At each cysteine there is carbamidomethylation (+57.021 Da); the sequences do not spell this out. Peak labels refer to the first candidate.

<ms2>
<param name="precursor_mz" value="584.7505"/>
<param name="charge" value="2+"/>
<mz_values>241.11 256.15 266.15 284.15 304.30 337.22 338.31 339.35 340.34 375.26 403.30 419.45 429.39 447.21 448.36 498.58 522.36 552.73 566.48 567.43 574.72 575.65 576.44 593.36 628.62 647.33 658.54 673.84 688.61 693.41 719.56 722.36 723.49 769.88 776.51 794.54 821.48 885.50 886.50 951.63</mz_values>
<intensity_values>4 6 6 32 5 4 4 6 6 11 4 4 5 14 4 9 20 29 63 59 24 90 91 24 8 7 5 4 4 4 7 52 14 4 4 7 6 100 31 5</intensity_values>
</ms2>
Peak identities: 304.30 y2; 375.26 y3; 522.36 y4; 593.36 y5; 722.36 y6; 885.50 y7; 284.15 b2; 447.21 b3; 647.33 b5; 498.58 y8-H2O++; 266.15 b2-H2O; 429.39 b3-H2O; 256.15 a2; 575.65 precursor-H2O++; 448.36 b3 isotope; 723.49 y6 isotope; 886.50 y7 isotope
ID: [+26.0157]-EQYEAM[+15.9949]AER (85%); alternatively other (15%)
Modified residues: an acetaldehyde adduct on the N-terminus and oxidation on M6; Calculated mass: 1167.4866 Da; Error: -0.2 ppm; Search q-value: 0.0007; Observed mass: 1167.486 Da

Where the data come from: The peptides come from proteins digested with trypsin. The spectra were recorded on LTQ Orbitrap Velos. The fragment scans are low resolution (about ±0.5 m/z).